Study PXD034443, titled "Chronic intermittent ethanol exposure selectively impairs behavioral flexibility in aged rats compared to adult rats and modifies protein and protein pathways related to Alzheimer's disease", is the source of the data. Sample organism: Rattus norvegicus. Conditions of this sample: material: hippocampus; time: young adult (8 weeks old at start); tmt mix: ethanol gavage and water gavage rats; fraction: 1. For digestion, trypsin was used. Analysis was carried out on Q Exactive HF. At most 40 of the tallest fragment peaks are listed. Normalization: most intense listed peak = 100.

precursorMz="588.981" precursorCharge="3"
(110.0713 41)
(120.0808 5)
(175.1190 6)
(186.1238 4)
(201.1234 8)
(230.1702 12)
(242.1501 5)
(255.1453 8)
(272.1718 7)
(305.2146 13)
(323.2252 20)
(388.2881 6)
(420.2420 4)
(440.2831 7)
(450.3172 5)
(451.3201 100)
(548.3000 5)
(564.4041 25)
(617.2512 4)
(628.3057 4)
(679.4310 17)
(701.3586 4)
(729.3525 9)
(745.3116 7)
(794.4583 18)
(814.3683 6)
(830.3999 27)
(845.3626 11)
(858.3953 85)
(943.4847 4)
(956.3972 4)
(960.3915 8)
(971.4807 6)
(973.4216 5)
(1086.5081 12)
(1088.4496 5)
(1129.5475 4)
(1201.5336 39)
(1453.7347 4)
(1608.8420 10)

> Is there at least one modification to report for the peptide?
Yes, it carries a TMTpro tag on K12.

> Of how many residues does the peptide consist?
The peptide has 12 residues.

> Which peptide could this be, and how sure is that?
* LQDRDTEIDDLK[TMTpro] [firm]

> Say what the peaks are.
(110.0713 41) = unknown
(120.0808 5) = unknown
(175.1190 6) = unknown
(186.1238 4) = unknown
(201.1234 8) = unknown
(230.1702 12) = unknown
(242.1501 5) = b2
(255.1453 8) = unknown
(272.1718 7) = unknown
(305.2146 13) = whole tag
(323.2252 20) = unknown
(388.2881 6) = unknown
(420.2420 4) = unknown
(440.2831 7) = unknown
(450.3172 5) = unknown
(451.3201 100) = y1
(548.3000 5) = unknown
(564.4041 25) = y2
(617.2512 4) = unknown
(628.3057 4) = b5
(679.4310 17) = y3
(701.3586 4) = a6
(729.3525 9) = b6
(745.3116 7) = unknown
(794.4583 18) = y4
(814.3683 6) = unknown
(830.3999 27) = a7
(845.3626 11) = unknown
(858.3953 85) = b7
(943.4847 4) = a8
(956.3972 4) = unknown
(960.3915 8) = unknown
(971.4807 6) = b8
(973.4216 5) = unknown
(1086.5081 12) = b9
(1088.4496 5) = unknown
(1129.5475 4) = unknown
(1201.5336 39) = b10
(1453.7347 4) = unknown
(1608.8420 10) = unknown

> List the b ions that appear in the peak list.
b2, b5, b6, b7, b8, b9 and b10.

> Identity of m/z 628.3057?
The m/z 628.3057 peak is b5, meaning the first 5 residues (LQDRD), charge 1+.

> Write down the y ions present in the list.
y1, y2, y3 and y4.